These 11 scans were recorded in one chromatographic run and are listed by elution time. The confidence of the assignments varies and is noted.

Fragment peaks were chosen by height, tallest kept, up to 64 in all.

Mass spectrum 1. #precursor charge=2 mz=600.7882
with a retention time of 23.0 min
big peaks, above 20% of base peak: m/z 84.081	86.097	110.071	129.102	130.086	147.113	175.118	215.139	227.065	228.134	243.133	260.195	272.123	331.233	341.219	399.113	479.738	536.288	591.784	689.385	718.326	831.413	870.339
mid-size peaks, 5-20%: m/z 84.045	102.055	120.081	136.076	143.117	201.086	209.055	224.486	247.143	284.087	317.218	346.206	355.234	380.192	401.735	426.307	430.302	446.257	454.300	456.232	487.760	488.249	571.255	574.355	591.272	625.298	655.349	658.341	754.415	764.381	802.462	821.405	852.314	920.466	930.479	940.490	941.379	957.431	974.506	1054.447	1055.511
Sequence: EN[Ammonia-loss]GDIDKDALK
Posterior probability: 75%
Neutral mass: 1199.562 Da
Fragment assignments: 84.045 is E-H2O immonium, 84.081 is K-NH3 immonium, 86.097 is L/I immonium, 102.055 is a1, 129.102 is y1-H2O, 130.086 is y1-NH3, 147.113 is y1, 209.055 is b2-H2O, 227.065 is b2, 260.195 is y2, 284.087 is b3, 331.233 is y3, 399.113 is b4, 401.735 is y7++, 446.257 is y4, 487.760 is y9++, 574.355 is y5, 591.784 is parent-H2O++, 689.385 is y6, 802.462 is y7, 870.339 is b8, 941.379 is b9, 974.506 is y9

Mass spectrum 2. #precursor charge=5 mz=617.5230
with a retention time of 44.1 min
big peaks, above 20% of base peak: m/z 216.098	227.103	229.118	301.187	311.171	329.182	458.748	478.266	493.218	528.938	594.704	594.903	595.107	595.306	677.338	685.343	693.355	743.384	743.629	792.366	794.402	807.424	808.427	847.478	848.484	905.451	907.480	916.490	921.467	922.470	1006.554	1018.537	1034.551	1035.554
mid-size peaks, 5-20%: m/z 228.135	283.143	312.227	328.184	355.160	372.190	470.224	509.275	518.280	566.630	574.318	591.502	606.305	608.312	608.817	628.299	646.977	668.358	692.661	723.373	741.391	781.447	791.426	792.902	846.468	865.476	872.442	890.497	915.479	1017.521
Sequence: IPEQSIILLHAC[Carbamidomethyl]AHNPTGVDPTKEQWK as its M+1 isotope
Posterior probability: 75%
Neutral mass: 3082.579 Da (M+1 peak)
Fragment assignments: 458.748 is y7++, 566.630 is b15+++, 594.704 is y26^5, 594.903 is y26^5 isotope, 595.107 is y26^5 2nd isotope, 595.306 is y26^5 3rd isotope, 646.977 is y17+++, 668.358 is b6, 692.661 is y18+++, 693.355 is y12++, 781.447 is b7, 872.442 is y23+++, 916.490 is y7, 1017.521 is b19-H2O++

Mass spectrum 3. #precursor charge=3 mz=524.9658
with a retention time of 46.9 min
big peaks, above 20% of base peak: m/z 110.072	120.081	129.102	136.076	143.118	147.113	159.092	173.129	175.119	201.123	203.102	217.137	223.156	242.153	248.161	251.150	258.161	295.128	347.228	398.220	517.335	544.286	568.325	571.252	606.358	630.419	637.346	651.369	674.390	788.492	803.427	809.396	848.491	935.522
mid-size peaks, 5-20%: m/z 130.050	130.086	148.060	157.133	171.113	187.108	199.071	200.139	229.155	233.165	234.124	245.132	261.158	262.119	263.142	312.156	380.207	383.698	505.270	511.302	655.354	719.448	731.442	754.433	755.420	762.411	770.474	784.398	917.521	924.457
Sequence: HLFIGSEGTLGIVTK as its M+1 isotope
Posterior probability: 99%
Chemical formula: C72H118N18O21
Neutral mass: 1571.876 Da (M+1 peak)
Fragment assignments: 110.072 is H immonium, 120.081 is F immonium, 129.102 is y1-H2O, 130.086 is y1-NH3, 143.118 is internal IG-CO, 147.113 is y1, 171.113 is internal IG, 173.129 is internal VT-CO, 201.123 is internal VT, 223.156 is a2, 233.165 is internal LF-CO, 248.161 is y2, 251.150 is b2, 261.158 is internal LF, 347.228 is y3, 380.207 is b3-H2O, 383.698 is b7-H2O++, 398.220 is b3, 511.302 is b4, 517.335 is y5, 568.325 is b5, 630.419 is y6, 637.346 is b6-H2O, 655.354 is b6, 770.474 is y8-H2O, 784.398 is b7, 788.492 is y8, 917.521 is y9, 924.457 is b9-H2O

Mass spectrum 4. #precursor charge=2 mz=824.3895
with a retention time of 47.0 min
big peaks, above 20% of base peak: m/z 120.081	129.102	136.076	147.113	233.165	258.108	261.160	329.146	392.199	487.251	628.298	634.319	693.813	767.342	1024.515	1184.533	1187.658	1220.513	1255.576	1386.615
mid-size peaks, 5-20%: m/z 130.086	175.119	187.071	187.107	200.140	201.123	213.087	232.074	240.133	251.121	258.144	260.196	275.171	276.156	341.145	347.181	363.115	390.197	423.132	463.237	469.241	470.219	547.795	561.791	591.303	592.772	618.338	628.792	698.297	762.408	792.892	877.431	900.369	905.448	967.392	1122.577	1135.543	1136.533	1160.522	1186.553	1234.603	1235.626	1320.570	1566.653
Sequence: LFMAC[Carbamidomethyl]FDKFPNEK as its M+1 isotope
Posterior probability: 99%
Chemical formula: C76H111N17O20S2
Neutral mass: 1646.764 Da (M+1 peak)
Fragment assignments: 120.081 is F immonium, 129.102 is y1-H2O, 130.086 is y1-NH3, 147.113 is y1, 232.074 is internal AC[Carbamidomethyl], 233.165 is a2, 258.144 is y2-H2O, 261.160 is b2, 276.156 is y2, 341.145 is internal PNE, 363.115 is internal MAC[Carbamidomethyl], 390.197 is y3, 392.199 is b3, 423.132 is internal C[Carbamidomethyl]FD, 463.237 is b4, 469.241 is y4-H2O, 470.219 is y4-NH3, 487.251 is y4, 592.772 is y9++, 628.298 is y10++, 634.319 is y5, 693.813 is y11++, 762.408 is y6, 767.342 is y12++, 877.431 is y7, 1024.515 is y8, 1160.522 is b9, 1184.533 is y9, 1255.576 is y10, 1386.615 is y11

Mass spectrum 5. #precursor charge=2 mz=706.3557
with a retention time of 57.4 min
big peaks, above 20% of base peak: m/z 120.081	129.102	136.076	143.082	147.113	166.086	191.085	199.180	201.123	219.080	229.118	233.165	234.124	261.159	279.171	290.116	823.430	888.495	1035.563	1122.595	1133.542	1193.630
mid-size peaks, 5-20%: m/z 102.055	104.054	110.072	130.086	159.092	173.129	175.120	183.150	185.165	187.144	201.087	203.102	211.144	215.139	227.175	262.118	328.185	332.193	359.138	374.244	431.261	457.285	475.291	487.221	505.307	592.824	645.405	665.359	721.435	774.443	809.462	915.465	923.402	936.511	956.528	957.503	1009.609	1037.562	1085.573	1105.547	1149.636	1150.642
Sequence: SMASFNERPIIF
Posterior probability: 99%
Chemical formula: C64H98N16O18S
Neutral mass: 1410.697 Da
Fragment assignments: 102.055 is E immonium, 104.054 is M immonium, 120.081 is F immonium, 166.086 is y1, 183.150 is internal PI-CO, 191.085 is a2, 199.180 is internal II-CO, 211.144 is internal PI, 219.080 is b2, 227.175 is internal II, 261.159 is y2-H2O, 262.118 is a3, 279.171 is y2, 290.116 is b3, 359.138 is b4-H2O, 374.244 is y3-H2O, 645.405 is y5, 774.443 is y6, 888.495 is y7, 923.402 is b8, 1035.563 is y8, 1105.547 is a10, 1122.595 is y9, 1133.542 is b10, 1193.630 is y10

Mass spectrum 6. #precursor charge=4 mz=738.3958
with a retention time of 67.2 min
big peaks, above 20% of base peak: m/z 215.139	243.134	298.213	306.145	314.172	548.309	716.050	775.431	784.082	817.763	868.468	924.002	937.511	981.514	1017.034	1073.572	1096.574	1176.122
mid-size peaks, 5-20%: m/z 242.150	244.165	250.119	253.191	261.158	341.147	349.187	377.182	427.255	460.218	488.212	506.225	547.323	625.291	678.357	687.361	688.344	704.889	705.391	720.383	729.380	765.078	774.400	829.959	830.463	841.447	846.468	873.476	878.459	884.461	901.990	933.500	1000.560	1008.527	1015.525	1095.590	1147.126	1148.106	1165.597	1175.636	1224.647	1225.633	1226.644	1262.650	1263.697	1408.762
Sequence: ALIEATGFIADTSHLAIEARPPVQWNK as its M+2 isotope
Posterior probability: 99%
Chemical formula: C134H210N36O39
Neutral mass: 2949.554 Da (M+2 peak)
Fragment assignments: 215.139 is internal IE-CO, 243.134 is internal IE, 261.158 is y2, 298.213 is b3, 306.145 is internal TGF, 314.172 is internal IEA, 377.182 is internal ATGF, 427.255 is b4, 548.309 is y9++, 678.357 is y18+++, 704.889 is y12++, 705.391 is y12++ isotope, 716.050 is y19+++, 765.078 is y20+++, 784.082 is y21+++, 817.763 is y22+++, 829.959 is y14++, 830.463 is y14++ isotope, 841.447 is y23+++, 868.468 is y7, 873.476 is y15++, 884.461 is y24+++, 924.002 is y16++, 981.514 is y17++, 1008.527 is y18-NH3++, 1017.034 is y18++, 1073.572 is y19++, 1175.636 is y21++, 1224.647 is y10, 1408.762 is y12

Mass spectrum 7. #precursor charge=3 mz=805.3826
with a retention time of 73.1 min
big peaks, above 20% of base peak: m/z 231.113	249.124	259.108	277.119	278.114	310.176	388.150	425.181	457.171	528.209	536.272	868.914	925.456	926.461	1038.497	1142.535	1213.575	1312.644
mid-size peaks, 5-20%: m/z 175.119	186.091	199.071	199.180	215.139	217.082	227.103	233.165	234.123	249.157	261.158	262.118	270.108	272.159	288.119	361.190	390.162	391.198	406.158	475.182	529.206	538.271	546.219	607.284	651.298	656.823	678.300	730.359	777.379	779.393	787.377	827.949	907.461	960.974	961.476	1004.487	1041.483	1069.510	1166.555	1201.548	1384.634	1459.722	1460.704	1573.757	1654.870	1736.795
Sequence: EFESAIYNFVATDFKDPEYK as its M+1 isotope
Posterior probability: 99%
Chemical formula: C113H157N23O36
Neutral mass: 2413.126 Da (M+1 peak)
Fragment assignments: 199.071 is internal ES-H2O, 217.082 is internal ES, 227.103 is internal PE, 234.123 is internal NF-CO, 249.124 is a2, 259.108 is b2-H2O, 262.118 is internal NF, 270.108 is internal ESA-H2O, 272.159 is internal SAI, 277.119 is b2, 278.114 is internal YN, 288.119 is internal ESA, 310.176 is y2, 361.190 is internal NFV, 388.150 is b3-H2O, 391.198 is internal IYN, 406.158 is b3, 425.181 is internal YNF, 475.182 is b4-H2O, 536.272 is y4, 546.219 is b5-H2O, 607.284 is y10++, 651.298 is y5, 656.823 is y11++, 730.359 is y12++, 779.393 is y6, 787.377 is y13++, 868.914 is y14++, 925.456 is y15++, 926.461 is y7, 960.974 is y16++, 961.476 is y16++ isotope, 1004.487 is y17++, 1041.483 is y8, 1142.535 is y9, 1213.575 is y10, 1312.644 is y11, 1459.722 is y12, 1573.757 is y13, 1736.795 is y14

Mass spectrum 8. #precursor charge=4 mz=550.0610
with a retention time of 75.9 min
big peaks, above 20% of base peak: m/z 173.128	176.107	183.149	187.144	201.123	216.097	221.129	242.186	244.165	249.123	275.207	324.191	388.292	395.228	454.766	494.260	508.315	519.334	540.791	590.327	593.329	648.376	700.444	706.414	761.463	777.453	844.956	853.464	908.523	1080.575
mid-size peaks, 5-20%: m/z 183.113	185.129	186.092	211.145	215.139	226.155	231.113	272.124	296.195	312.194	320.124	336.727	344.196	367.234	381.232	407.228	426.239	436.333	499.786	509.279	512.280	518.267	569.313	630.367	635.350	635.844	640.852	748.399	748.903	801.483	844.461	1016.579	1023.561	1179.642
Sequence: FTLKPITNTVGDFLEMLKK as its M+2 isotope
Posterior probability: 99%
Chemical formula: C102H167N23O28S
Neutral mass: 2196.215 Da (M+2 peak)
Fragment assignments: 173.128 is internal TV-CO, 183.113 is internal TV-H2O, 183.149 is internal PI-CO, 187.144 is internal TL-CO, 201.123 is internal TV, 211.145 is internal PI, 215.139 is internal TL, 216.097 is internal TN, 221.129 is a2, 226.155 is internal KP, 231.113 is b2-H2O, 242.186 is internal LK, 249.123 is b2, 272.124 is internal VGD, 275.207 is y2, 312.194 is internal PIT, 320.124 is internal GDF, 344.196 is b3-H2O, 381.232 is y6++, 388.292 is y3, 454.766 is y7++, 499.786 is b9-H2O++, 512.280 is y8++, 519.334 is y4, 540.791 is y9++, 569.313 is y15+++, 590.327 is y10++, 630.367 is y5-H2O, 635.350 is b12-H2O++, 635.844 is b12-NH3++, 640.852 is y11++, 648.376 is y5, 700.444 is b6, 748.399 is y13++, 748.903 is y13++ isotope, 761.463 is y6, 801.483 is b7, 844.461 is y15-H2O++, 844.956 is y15-NH3++, 853.464 is y15++, 908.523 is y7, 1016.579 is b9, 1023.561 is y8, 1080.575 is y9, 1179.642 is y10

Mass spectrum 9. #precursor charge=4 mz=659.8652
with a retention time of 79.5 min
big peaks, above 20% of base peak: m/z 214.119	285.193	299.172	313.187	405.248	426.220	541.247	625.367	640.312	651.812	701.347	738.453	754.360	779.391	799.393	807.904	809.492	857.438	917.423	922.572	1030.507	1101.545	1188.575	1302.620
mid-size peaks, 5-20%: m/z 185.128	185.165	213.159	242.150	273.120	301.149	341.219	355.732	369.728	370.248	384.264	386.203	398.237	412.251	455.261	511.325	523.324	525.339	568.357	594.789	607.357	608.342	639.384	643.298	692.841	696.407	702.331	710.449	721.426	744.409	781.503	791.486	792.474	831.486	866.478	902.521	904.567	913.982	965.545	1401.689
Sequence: IGQVGLGIALVGGVVNSALYNVDGGHR as its M+1 isotope
Posterior probability: 99%
Chemical formula: C116H191N35O35
Neutral mass: 2635.432 Da (M+1 peak)
Fragment assignments: 185.128 is internal IA, 185.165 is internal LV-CO, 213.159 is internal LV, 214.119 is internal VN, 242.150 is internal GIA, 273.120 is internal NSA, 299.172 is b3, 301.149 is internal VNS, 313.187 is internal VVN, 341.219 is internal GLGI, 370.248 is a4, 386.203 is internal NSAL, 398.237 is b4, 426.220 is y4, 455.261 is b5, 541.247 is y5, 594.789 is y11++, 607.357 is b7-H2O, 608.342 is b7-NH3, 625.367 is b7, 640.312 is y6, 643.298 is y12-NH3++, 651.812 is y12++, 692.841 is y13-NH3++, 701.347 is y13++, 721.426 is b8-NH3, 738.453 is b8, 754.360 is y7, 779.391 is y15++, 799.393 is y16-NH3++, 807.904 is y16++, 809.492 is b9, 857.438 is y17++, 904.567 is b10-H2O, 913.982 is y18++, 917.423 is y8, 922.572 is b10, 1030.507 is y9, 1101.545 is y10, 1188.575 is y11, 1302.620 is y12, 1401.689 is y13

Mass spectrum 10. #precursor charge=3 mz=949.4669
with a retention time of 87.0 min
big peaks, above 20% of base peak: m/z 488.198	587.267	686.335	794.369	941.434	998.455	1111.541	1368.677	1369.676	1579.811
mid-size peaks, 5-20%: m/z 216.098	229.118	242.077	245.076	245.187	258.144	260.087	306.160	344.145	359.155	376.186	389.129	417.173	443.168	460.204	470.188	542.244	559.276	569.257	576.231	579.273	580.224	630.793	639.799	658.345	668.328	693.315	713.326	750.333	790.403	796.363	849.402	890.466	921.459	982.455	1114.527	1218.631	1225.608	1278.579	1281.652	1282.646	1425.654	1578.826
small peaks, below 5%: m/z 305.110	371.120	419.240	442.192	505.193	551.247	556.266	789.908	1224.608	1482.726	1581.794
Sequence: GSDEVVVYSQSNPISGLLGFTNC[Carbamidomethyl]LMR as its M+3 isotope
Posterior probability: 98%
Chemical formula: C122H195N33O41S2
Neutral mass: 2845.379 Da (M+3 peak)
Fragment assignments: 216.098 is internal SQ, 229.118 is internal EV, 242.077 is b3-H2O, 245.076 is internal DE, 258.144 is internal ISG, 260.087 is b3, 306.160 is y2, 344.145 is internal DEV, 371.120 is b4-H2O, 389.129 is b4, 417.173 is internal SQSN, 419.240 is y3, 460.204 is a5, 470.188 is b5-H2O, 488.198 is b5, 556.266 is y9++, 559.276 is a6, 569.257 is b6-H2O, 579.273 is y4, 587.267 is b6, 658.345 is a7, 668.328 is b7-H2O, 686.335 is b7, 693.315 is y5, 789.908 is y14++, 790.403 is y14++ isotope, 794.369 is y6, 849.402 is b8, 941.434 is y7, 998.455 is y8, 1111.541 is y9, 1224.608 is y10, 1225.608 is y10 isotope, 1281.652 is y11, 1282.646 is y11 isotope, 1368.677 is y12, 1369.676 is y12 isotope, 1578.826 is y14

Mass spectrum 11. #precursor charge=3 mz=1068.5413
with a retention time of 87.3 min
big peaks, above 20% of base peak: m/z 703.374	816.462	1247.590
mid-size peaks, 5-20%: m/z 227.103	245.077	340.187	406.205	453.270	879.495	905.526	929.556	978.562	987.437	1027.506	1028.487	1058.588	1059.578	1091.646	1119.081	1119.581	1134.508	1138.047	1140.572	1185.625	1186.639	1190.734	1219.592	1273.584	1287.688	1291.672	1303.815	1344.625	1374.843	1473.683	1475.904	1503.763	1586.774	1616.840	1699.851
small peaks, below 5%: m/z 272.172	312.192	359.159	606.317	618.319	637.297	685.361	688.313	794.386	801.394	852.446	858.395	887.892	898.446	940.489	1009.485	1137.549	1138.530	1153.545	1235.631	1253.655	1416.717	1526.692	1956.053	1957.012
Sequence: RNDLTEEEFIPEIISETQELLPSISGSR as its M+1 isotope
Posterior probability: 99%
Chemical formula: C138H224N36O51
Neutral mass: 3202.602 Da (M+1 peak)
Fragment assignments: 227.103 is internal PE, 340.187 is internal IPE, 406.205 is y4, 453.270 is internal IPEI, 606.317 is y6, 685.361 is y7-H2O, 703.374 is y7, 816.462 is y8, 858.395 is b7, 929.556 is y9, 987.437 is b8, 1058.588 is y10, 1134.508 is b9, 1137.549 is b19++, 1138.047 is b19++ isotope, 1186.639 is y11, 1219.592 is a10, 1247.590 is b10, 1287.688 is y12, 1344.625 is b11, 1416.717 is y13, 1473.683 is b12, 1503.763 is y14, 1586.774 is b13, 1616.840 is y15, 1699.851 is b14, 1956.053 is y18

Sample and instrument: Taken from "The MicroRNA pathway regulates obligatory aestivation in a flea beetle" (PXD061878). The sample under study is from Psylliodes chrysocephalus. Recorded for this sample: material: whole body, adult females (pool of 4). Protease used: trypsin. Fragmentation by HCD; spectra measured on Q Exactive.